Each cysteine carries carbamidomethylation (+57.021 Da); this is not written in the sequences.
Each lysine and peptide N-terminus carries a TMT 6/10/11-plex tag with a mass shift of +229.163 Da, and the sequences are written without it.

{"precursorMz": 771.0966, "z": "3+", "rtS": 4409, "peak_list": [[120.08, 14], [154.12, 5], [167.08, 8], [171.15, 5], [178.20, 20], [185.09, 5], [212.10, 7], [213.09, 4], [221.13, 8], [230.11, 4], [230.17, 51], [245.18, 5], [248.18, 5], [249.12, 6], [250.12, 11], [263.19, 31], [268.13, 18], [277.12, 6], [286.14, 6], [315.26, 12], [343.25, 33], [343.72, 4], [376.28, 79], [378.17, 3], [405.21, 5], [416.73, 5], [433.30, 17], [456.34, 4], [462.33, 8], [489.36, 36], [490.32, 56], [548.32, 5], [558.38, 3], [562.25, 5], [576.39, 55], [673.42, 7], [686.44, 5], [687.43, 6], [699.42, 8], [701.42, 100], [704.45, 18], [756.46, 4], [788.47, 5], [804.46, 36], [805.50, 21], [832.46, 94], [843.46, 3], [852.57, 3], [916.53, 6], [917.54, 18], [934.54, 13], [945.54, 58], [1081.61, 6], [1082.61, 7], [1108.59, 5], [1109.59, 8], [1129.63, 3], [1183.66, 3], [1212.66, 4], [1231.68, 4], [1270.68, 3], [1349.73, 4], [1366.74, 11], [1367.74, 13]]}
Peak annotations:
F immonium: 120.08
int(PS-H2O): 167.08
int(PS): 185.09
int(PN): 212.10
int(TF-CO): 221.13
int(TQ): 230.11
intact tag: 230.17
y2++: 245.18
int(TF): 249.12
int(PST-H2O): 268.13
int(FE): 277.12
int(PST): 286.14
a1: 315.26
b1: 343.25
y4-H2O++: 343.72
y1: 376.28
int(TFE): 378.17
a2: 462.33
y2: 489.36
b2: 490.32
y3-H2O: 558.38
int(PSTFE): 562.25
y3: 576.39
a4: 673.42
y4-H2O: 686.44
y4-NH3: 687.43
b4: 701.42
y4: 704.45
y5-NH3: 788.47
a5: 804.46
y5: 805.50
b5: 832.46
y6-H2O: 916.53
a6: 917.54
y6: 934.54
b6: 945.54
y7: 1081.61
y7 M+1: 1082.61
b8: 1129.63
b9-H2O: 1212.66
y10: 1366.74
y10 M+1: 1367.74
Possible peptides:
1. LFPNMLPSTFETQSIK (0.99)
Mods: only the fixed ones
Elemental formula: C101[13C]8H173N21[15N]2O29S
Calculated monoisotopic mass: 2310.2699 Da
Bonds covered: 13 of 15
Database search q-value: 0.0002
Protein's organism: Mus musculus
Order not fixed by the main ion series: P3-N4, P7-S8

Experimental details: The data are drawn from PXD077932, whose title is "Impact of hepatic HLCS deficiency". This one is from Mus musculus. Experimental condition: run type: fraction series; material: liver; genotype: Hlcs floxed; time: 24 h fasted; tmt mix: eGFP-injected control and iCre-injected Hlcs liver knockout; fraction: 24. Proteolysis: trypsin. Instrument used: Orbitrap Fusion Lumos. Fragmentation used: HCD.